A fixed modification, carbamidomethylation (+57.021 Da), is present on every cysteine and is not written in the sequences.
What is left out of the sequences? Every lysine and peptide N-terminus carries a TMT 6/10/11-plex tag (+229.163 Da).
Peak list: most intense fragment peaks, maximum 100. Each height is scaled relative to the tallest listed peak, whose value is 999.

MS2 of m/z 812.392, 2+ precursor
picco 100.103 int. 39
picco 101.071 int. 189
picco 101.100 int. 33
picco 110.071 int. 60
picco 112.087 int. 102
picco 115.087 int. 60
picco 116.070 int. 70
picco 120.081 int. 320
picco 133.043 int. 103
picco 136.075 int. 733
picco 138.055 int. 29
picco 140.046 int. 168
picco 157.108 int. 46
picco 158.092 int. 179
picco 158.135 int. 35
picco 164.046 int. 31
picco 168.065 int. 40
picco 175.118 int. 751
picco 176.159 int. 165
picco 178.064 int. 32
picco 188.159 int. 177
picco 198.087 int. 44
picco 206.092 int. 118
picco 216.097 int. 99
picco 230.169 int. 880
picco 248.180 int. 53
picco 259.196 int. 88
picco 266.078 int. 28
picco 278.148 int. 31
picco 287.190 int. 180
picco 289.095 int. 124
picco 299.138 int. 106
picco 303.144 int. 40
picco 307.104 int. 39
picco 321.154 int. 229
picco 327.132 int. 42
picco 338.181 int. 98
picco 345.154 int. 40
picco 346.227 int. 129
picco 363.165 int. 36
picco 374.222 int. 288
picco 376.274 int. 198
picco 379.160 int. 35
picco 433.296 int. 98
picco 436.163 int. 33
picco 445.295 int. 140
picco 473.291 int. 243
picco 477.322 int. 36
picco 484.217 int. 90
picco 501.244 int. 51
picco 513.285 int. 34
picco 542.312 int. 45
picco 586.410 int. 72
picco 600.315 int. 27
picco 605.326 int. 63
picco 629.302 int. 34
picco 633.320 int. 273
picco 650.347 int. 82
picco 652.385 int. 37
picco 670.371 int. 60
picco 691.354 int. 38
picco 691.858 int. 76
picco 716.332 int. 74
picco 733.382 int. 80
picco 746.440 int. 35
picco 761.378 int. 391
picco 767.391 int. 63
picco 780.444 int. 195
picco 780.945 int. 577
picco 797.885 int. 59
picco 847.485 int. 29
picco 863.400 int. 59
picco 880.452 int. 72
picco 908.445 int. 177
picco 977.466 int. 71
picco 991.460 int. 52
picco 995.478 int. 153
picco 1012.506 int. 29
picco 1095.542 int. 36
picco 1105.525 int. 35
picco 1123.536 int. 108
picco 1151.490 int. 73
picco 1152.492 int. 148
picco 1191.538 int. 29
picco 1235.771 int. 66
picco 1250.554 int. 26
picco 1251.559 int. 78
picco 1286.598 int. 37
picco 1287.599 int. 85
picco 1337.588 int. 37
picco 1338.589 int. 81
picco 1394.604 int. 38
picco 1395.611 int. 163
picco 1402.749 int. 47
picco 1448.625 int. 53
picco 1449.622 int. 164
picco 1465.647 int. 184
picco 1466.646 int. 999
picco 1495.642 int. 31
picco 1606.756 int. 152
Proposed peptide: GSVCQFSQYYR [0.99]
Mods: only the fixed ones; Chemical formula: C69[13C]4H107N18[15N]O21S; Calculated monoisotopic mass: 1622.7714 Da; Explained intensity: 58%; Bonds covered: 10 of 10; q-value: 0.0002; Protein match: Neurexin-4 (NEMVEDRAFT_v1g240263, A7RRW5); Residues: 440-450; Taxon: Nematostella vectensis; Measured neutral mass: 1622.769 Da; Stretches of unproven order: none
Assigned peaks: 101.071 [immonium Q] | 112.087 [immonium R-NH3] | 120.081 [immonium F] | 133.043 [immonium C(cam)] | 136.075 [immonium Y] | 157.108 [y1-H2O] | 158.092 [y1-NH3] | 175.118 [y1] | 198.087 [int. SQ-H2O] | 216.097 [int. SQ] | 230.169 [whole tag] | 259.196 [a1] | 287.190 [b1] | 289.095 [int. CQ] | 299.138 [int. YY-CO] | 321.154 [y2-NH3] | 327.132 [int. YY] | 338.181 [y2] | 345.154 [int. QFS-H2O] | 346.227 [a2] | 363.165 [int. QFS] | 374.222 [b2] | 379.160 [int. SQY] | 436.163 [int. CQF] | 445.295 [a3] | 473.291 [b3] | 484.217 [y3-NH3] | 501.244 [y3] | 605.326 [a4] | 629.302 [y4] | 633.320 [b4] | 716.332 [y5] | 733.382 [a5] | 761.378 [b5] | 863.400 [y6] | 880.452 [a6] | 908.445 [b6] | 977.466 [b7-H2O] | 991.460 [y7] | 995.478 [b7] | 1095.542 [a8] | 1105.525 [b8-H2O] | 1123.536 [b8] | 1151.490 [y8] | 1250.554 [y9] | 1286.598 [b9] | 1337.588 [y10]

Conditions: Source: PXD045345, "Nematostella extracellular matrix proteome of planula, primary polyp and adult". The sample is from Nematostella vectensis. Conditions of this sample: material: decellularized mesoglea (extracellular matrix). The digest was prepared with trypsin. The peptides were measured on Q Exactive.